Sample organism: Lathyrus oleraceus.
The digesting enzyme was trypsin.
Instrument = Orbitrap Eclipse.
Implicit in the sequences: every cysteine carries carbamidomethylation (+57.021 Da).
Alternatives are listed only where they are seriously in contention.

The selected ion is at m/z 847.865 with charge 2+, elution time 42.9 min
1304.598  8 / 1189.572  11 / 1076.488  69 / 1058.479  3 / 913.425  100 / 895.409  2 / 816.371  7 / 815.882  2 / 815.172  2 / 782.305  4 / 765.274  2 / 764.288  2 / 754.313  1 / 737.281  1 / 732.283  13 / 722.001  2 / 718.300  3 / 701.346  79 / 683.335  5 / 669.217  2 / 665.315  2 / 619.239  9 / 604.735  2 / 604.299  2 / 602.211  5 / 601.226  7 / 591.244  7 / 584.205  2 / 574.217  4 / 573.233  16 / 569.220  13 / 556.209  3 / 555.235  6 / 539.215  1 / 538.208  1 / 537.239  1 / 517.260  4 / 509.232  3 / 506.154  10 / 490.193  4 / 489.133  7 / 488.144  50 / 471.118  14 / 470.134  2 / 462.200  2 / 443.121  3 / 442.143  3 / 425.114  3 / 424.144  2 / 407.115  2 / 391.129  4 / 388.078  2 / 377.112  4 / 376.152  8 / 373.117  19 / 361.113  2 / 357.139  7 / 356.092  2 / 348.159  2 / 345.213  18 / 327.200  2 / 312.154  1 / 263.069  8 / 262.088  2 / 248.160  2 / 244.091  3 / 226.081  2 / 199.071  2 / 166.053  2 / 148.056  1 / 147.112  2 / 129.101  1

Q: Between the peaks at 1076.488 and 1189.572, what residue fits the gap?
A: Between the peaks lies a gap of 113.084, matching leucine or isoleucine (L/I), for which the residue mass is 113.084.

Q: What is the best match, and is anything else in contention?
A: ENM(ox)DIYPDPSGDPTK (99%)

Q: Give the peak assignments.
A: y1-H2O (129.101); y1 (147.112); b2-H2O (226.081); b2 (244.091); y2 (248.160); M(ox)D internal (263.069); y3-H2O (327.200); y3 (345.213); DPSG internal (357.139); b3-H2O (373.117); M(ox)DI internal (376.152); NM(ox)D internal (377.112); b3 (391.129); b4-H2O (488.144); b4-NH3 (489.133); NM(ox)DI internal (490.193); b4 (506.154); y5 (517.260); M(ox)DIY internal (539.215); PDPSGD internal (569.220); a5 (591.244); b5-H2O (601.226); b5-NH3 (602.211); b5 (619.239); y7-H2O (683.335); y7 (701.346); b6-CH4SO (718.300); b6-H2O (764.288); b6-NH3 (765.274); b6 (782.305); y8 (816.371); y9-H2O (895.409); y9 (913.425); y10-H2O (1058.479); y10 (1076.488); y11 (1189.572); y12 (1304.598)

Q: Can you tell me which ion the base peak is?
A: What appears at m/z 913.425 is y9, namely the last 9 residues (PDPSGDPTK), charge 1+.

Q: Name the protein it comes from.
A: AT1G65230-like protein (KIW84_033412, A0A9D4XWK2, Pisum sativum), residues 289 to 303.